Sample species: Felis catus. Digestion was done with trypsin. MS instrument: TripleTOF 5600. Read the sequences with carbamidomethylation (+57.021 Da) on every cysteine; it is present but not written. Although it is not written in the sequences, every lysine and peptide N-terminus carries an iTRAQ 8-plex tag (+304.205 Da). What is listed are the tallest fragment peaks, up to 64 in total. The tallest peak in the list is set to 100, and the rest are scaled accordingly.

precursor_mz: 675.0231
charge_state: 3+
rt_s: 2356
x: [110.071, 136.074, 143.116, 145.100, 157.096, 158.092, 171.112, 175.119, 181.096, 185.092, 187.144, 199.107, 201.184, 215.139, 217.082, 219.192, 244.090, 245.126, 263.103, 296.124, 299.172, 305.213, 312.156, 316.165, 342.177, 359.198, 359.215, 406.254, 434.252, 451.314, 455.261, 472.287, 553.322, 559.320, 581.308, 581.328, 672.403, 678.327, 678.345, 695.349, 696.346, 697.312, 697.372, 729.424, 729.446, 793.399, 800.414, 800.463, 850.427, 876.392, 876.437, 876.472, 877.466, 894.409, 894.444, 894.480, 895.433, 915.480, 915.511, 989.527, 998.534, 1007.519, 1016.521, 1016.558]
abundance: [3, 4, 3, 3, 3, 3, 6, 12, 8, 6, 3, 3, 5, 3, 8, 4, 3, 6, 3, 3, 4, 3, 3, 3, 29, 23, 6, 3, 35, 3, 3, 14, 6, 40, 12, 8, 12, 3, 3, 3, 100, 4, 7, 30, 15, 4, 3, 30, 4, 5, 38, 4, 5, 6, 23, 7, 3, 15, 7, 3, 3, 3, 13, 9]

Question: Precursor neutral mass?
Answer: 2022.047 Da = 3 × (m/z − 1.00728).

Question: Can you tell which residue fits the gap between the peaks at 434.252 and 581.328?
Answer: Between the peaks lies a gap of 147.076, matching phenylalanine (F), for which the residue mass is 147.068.

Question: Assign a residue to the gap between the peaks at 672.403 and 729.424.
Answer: The gap comes to 57.021. The residue that fits is glycine (G), residue mass 57.021.

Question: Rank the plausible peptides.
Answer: EFDPTITDAGLSLPSR
ID confidence: 0.99

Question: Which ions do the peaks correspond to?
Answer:
- 143.116: internal GL-CO
- 157.096: internal PS-CO
- 158.092: y1-NH3
- 171.112: internal GL
- 175.119: y1
- 181.096: internal PT-H2O
- 185.092: internal PS
- 187.144: internal TI-CO
- 199.107: internal PT
- 215.139: internal TI
- 217.082: internal TD
- 244.090: internal DAG
- 245.126: y2-NH3
- 263.103: internal FD
- 305.213: cleaved tag
- 342.177: y3-NH3
- 359.198: y3
- 406.254: a1
- 434.252: b1
- 455.261: y4-NH3
- 472.287: y4
- 553.322: a2
- 559.320: y5
- 581.328: b2
- 672.403: y6
- 678.345: b3-H2O
- 696.346: b3
- 729.424: y7
- 793.399: b4
- 800.463: y8
- 876.437: b5-H2O
- 894.444: b5
- 915.480: y9
- 989.527: b6-H2O
- 998.534: y10-H2O
- 1007.519: b6
- 1016.521: y10

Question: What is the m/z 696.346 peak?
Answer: The peak at m/z 696.346 comes from b3, that is, the first 3 residues (EFD), charge 1+.

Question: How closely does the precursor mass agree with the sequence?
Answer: From the calculated m/z, 675.0265, an error of -5.0 ppm follows.

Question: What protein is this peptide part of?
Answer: Caldesmon 1 (CALD1, A0ABI7WYJ1), residues 190 to 205.